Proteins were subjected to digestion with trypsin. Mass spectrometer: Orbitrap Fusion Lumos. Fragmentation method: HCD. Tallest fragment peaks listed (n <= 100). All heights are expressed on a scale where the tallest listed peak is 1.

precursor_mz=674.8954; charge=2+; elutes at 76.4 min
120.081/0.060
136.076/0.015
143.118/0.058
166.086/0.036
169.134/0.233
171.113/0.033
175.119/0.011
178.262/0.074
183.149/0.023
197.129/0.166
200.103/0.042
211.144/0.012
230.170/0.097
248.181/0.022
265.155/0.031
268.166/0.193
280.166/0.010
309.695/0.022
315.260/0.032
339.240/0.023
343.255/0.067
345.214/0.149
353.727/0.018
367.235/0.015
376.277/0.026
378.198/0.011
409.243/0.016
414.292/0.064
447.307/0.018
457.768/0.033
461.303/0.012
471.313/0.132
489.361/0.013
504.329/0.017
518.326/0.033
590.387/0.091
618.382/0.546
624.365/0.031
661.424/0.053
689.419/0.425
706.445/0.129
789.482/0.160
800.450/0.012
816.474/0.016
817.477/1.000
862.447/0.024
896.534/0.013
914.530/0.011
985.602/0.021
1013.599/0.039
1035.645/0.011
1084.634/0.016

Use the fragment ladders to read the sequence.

The precursor has m/z 674.8954 and charge 2+, which gives a neutral mass of 1347.776 Da.

Reading from the N-terminal end, the b series starts at a proton (1.007):
b1 343.255: +342.248 = L/I with the terminal +229.16
b2 414.292: +71.037 = A
b3 471.313: +57.021 = G
b4 618.382: +147.069 = F
b5 689.419: +71.037 = A
b6 817.477: +128.058 = Q
b7 914.530: +97.053 = P
b8 1013.599: +99.069 = V
b9 1084.634: +71.035 = A
From the last b ion up to MH+ less water: 246.14 = a gap that fits F + V (order open)

What the steps support is (tmt)-LAGFAQPVA(246.14 Da); they leave the rest open. L stands for leucine or isoleucine, which have the same mass.

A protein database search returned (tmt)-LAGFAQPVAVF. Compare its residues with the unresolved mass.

VF accounts for the 246.14 gap (calc. 246.137).
Its calculated mass is 1347.775 Da, and the precursor gives 1347.776.

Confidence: almost certain, 99%
Assignments: imm. F at 120.081; VA-28 internal at 143.118; y1 at 166.086; PV-28 internal at 169.134; VA internal at 171.113; PV internal at 197.129; AQ internal at 200.103; whole tag at 230.170; y2 at 265.155; PVA internal at 268.166; a1 at 315.260; b1 at 343.255; PVAV internal at 367.235; b2 at 414.292; b3 at 471.313; a4 at 590.387; b4 at 618.382; a5 at 661.424; b5 at 689.419; a6 at 789.482; b6-17 at 800.450; b6 at 817.477; b7 at 914.530; a8 at 985.602; b8 at 1013.599; b9 at 1084.634